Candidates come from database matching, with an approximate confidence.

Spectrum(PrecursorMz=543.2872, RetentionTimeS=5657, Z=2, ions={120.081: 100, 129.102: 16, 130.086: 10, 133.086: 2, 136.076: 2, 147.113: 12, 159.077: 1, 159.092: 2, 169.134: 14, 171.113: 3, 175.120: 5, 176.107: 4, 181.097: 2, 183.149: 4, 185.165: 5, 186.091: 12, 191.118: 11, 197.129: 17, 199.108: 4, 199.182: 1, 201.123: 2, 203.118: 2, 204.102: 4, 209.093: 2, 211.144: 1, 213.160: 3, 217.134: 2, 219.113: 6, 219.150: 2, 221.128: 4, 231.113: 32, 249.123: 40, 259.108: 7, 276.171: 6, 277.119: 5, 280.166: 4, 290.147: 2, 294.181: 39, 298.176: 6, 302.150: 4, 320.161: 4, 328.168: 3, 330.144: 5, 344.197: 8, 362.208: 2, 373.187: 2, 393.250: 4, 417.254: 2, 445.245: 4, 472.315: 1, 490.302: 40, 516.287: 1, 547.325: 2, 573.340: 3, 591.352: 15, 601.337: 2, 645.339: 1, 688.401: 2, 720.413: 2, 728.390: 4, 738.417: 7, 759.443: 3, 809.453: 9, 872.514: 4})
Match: EFAFTPVFK
Reliability: 0.99
Mods: none
Formula: C55H76N10O13
Error: +0.5 ppm
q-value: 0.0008
Taxon: Aspergillus fumigatus
Precursor neutral mass: 1084.560 Da
Order not fixed by the main ion series: E1-F2
Annotated peaks: [(120.081, "imm(F)"), (490.302, "y4"), (249.123, "a2"), (294.181, "y2"), (197.129, "int. PV"), (129.102, "y1-H2O"), (591.352, "y5"), (169.134, "int. PV-CO"), (147.113, "y1"), (191.118, "int. FA-CO"), (130.086, "y1-NH3"), (809.453, "y7"), (344.197, "int. PVF"), (738.417, "y6"), (259.108, "b2-H2O"), (219.113, "int. FA"), (276.171, "y2-H2O"), (298.176, "int. TPV"), (277.119, "b2"), (330.144, "b3-H2O"), (280.166, "int. TPV-H2O"), (445.245, "int. FTPV"), (393.250, "y3"), (199.108, "int. TP"), (320.161, "a3"), (573.340, "y5-H2O"), (171.113, "int. TP-CO"), (720.413, "y6-H2O"), (181.097, "int. TP-H2O")]

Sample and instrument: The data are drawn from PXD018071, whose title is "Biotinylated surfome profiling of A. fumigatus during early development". The sample derives from Aspergillus fumigatus CEA10. Sample details: strain: CEA10; extract: SDS buffer extract. Digestion: trypsin. MS/MS acquired on Q Exactive HF.